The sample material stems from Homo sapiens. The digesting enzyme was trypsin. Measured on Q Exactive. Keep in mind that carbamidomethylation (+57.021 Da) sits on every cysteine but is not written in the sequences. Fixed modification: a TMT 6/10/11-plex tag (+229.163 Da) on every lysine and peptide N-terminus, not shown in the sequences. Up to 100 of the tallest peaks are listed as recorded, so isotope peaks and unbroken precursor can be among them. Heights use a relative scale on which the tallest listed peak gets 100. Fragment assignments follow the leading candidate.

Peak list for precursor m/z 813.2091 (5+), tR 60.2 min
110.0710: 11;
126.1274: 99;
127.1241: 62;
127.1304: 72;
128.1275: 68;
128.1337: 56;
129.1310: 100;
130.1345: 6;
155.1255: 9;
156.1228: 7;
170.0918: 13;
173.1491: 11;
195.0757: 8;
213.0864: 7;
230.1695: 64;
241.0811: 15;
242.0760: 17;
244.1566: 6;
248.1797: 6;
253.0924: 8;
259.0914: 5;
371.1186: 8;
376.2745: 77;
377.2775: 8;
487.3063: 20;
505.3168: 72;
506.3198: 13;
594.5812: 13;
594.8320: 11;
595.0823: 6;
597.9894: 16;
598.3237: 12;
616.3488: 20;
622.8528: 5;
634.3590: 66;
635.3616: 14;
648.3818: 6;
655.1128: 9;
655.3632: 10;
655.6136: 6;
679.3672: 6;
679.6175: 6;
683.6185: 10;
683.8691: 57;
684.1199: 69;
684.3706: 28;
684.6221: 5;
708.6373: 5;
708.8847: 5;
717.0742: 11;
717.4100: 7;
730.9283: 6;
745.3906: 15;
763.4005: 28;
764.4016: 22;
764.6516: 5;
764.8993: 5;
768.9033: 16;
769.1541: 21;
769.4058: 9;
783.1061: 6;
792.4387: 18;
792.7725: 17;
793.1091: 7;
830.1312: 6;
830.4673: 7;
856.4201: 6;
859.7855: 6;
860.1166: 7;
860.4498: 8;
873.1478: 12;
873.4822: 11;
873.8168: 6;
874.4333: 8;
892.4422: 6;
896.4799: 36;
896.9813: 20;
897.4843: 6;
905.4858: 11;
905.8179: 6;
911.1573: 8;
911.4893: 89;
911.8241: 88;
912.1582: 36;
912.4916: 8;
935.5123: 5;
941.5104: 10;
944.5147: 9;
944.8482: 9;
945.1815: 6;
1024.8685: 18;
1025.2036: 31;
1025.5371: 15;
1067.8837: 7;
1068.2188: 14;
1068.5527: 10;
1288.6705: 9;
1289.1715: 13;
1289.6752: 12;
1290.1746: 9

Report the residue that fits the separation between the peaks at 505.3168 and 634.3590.
Subtraction gives 129.0422, which matches the residue mass of glutamate (E) (129.0426).

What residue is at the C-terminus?
K = lysine.

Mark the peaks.
376.2745: y1 +K; 505.3168: y2 +E; 634.3590: y3 +E; 763.4005: y4 +E; 892.4422: y5 +E; 730.9283: b6^2; 896.4799: b9^2 +SED; 597.9894: b9^3; 717.0742: b10^3 +K; 792.4387: b12^3 +PE; 830.1312: b13^3 +I; 873.1478: b14^3 +E; 911.4893: b15^3 +D; 944.5147: b16^3 +V; 487.3063: y2-H2O; 244.1566: y2-H2O^2; 616.3488: y3-H2O; 745.3906: y4-H2O; 874.4333: y5-H2O; 241.0811: internal EE-H2O; 259.0914: internal EE; 230.1695: intact tag; 126.1274: reporter; 127.1241: reporter; 127.1304: reporter; 128.1275: reporter; 128.1337: reporter; 129.1310: reporter; 130.1345: reporter; 377.2775: y1 M+1; 506.3198: y2 M+1; 598.3237: b9^3 M+1; 635.3616: y3 M+1; 717.4100: b10^3 M+1; 764.4016: y4 M+1; 792.7725: b12^3 M+1; 793.1091: b12^3 M+2; 830.4673: b13^3 M+1; 873.4822: b14^3 M+1; 873.8168: b14^3 M+2; 896.9813: b9^2 M+1; 897.4843: b9^2 M+2; 911.8241: b15^3 M+1; 912.1582: b15^3 M+2; 912.4916: b15^3 M+3; 944.8482: b16^3 M+1; 945.1815: b16^3 M+2

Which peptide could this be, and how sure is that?
EKEEKESEDKPEIEDVGS(+79.97)DEEEEK (firm, 99%)

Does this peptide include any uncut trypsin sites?
Missed cleavage count: 2; located after K2 and K5.

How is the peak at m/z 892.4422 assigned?
The peak at m/z 892.4422 belongs to y5, i.e. the last 5 residues (EEEEK), charge 1+.

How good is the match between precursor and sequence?
Error -0.6 ppm vs. calculated m/z 813.2096.

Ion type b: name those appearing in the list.
b6, b9, b10, b12, b13, b14, b15 and b16.